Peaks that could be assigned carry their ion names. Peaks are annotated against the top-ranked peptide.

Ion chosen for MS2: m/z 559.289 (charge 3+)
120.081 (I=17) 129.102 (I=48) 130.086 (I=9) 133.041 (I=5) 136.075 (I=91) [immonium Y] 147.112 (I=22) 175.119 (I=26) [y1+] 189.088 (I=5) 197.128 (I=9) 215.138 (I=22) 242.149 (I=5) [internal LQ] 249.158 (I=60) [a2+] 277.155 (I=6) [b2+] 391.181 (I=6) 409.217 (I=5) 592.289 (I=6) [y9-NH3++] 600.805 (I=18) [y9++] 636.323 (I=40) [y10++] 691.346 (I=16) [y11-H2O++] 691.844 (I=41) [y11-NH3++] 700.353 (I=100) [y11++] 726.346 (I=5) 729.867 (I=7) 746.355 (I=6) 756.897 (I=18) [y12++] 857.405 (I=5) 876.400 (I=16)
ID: YLQAQQQVEEQRR
Conf.: 90%
Runners-up: none close
Modifications: none; Formula: C70H114N24O24; Monoisotopic mass: 1674.8438 Da; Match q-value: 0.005; Source protein: Uncharacterized protein (A0A7M7TAN9); Precursor neutral mass: 1674.845 Da

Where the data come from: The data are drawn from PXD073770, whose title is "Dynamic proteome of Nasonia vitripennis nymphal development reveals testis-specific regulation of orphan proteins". Sample source (organism): Nasonia vitripennis. Digest: trypsin. The instrument in this experiment was Q Exactive HF.